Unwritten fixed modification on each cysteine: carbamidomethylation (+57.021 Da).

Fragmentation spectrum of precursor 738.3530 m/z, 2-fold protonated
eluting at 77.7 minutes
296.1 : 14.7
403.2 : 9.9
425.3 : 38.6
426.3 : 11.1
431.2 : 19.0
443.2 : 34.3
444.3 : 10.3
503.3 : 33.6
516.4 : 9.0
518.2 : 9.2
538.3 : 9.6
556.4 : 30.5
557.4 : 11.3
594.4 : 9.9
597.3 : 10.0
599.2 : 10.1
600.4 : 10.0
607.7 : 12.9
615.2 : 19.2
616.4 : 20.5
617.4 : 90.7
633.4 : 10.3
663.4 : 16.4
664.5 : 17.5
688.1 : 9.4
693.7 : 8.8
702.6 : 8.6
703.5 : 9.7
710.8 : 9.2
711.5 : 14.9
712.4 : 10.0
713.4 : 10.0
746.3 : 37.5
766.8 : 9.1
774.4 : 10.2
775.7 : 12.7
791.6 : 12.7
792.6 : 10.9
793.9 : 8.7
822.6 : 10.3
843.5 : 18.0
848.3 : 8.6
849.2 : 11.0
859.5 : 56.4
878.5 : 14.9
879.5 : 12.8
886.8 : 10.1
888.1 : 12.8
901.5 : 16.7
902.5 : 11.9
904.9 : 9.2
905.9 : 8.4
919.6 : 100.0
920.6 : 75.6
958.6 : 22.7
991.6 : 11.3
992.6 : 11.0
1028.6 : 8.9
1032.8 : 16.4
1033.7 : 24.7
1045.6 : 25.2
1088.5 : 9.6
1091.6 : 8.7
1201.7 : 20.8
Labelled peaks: 403.2 -> a3; 431.2 -> b3; 503.3 -> y4; 518.2 -> b4; 616.4 -> y10 2+; 617.4 -> y5; 633.4 -> b5; 746.3 -> b6; 843.5 -> y7; 859.5 -> b7; 958.6 -> y8; 1028.6 -> y9-NH3; 1045.6 -> y9; 1088.5 -> b9; 1201.7 -> b10
Proposed peptide: [+27.9949]-SEWSDLLNDLQK (90%)
Modifications: formylation on the N-terminus | Calculated mass: 1474.6940 Da | Error: -1.7 ppm | Share of listed intensity explained: 33% | Bond coverage: 9 of 11 | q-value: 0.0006 | Measured neutral mass: 1474.691 Da

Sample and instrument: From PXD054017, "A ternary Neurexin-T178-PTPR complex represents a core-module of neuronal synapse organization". Species in the dataset: Mus musculus and Rattus norvegicus. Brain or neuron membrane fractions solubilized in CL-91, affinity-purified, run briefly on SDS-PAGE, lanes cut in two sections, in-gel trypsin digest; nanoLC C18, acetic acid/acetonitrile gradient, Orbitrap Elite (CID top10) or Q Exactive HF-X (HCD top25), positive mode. Sample details: material: brain membrane fraction; treatment: affinity purification with anti-RTN4R; method: Orbitrap Elite, CID top10. Digestion: trypsin. Fragment masses are of low resolution, good to about 0.5 m/z.